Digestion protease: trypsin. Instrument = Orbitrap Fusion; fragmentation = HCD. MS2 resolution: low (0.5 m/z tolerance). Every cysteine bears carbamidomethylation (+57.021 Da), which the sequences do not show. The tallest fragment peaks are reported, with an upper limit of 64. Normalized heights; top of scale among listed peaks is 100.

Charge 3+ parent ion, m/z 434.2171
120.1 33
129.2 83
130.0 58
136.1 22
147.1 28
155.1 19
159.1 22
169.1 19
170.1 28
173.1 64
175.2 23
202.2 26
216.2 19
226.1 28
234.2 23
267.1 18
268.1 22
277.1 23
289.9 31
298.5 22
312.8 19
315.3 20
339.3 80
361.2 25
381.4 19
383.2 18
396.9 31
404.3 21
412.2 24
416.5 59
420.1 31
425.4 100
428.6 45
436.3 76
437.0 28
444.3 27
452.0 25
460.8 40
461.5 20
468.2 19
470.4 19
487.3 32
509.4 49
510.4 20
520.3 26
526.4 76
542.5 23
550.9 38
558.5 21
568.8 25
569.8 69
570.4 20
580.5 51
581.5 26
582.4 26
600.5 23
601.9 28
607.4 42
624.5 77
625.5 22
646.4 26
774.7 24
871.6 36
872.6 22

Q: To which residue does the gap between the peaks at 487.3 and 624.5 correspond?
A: It works out to 137.2, which fits histidine (H) (residue mass 137.1).

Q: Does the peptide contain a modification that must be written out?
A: Yes, specifically carbamylation on the N-terminus.

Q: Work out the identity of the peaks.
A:
120.1: imm F
147.1: y1
202.2: b2
234.2: y2
312.8: b5++
339.3: y7++
361.2: b6++
381.4: y3
396.9: b7++
425.4: b8++
428.6: precursor-H2O+++
460.8: b9++
470.4: b4-NH3
487.3: b4
509.4: y5
510.4: y5 M+1
580.5: y6
624.5: b5
625.5: b5 M+1

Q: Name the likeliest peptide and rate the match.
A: [Carbamyl]-GTERHPAGAFSK
Estimated probability: 85%

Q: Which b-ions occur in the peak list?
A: b2, b4, b5, b6, b7, b8 and b9.

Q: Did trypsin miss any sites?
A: The count is 1, after R4.

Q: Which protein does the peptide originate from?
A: Protease (pqqE, Q49145), residues 124 to 135; the same sequence is also encoded elsewhere (other genes: 3).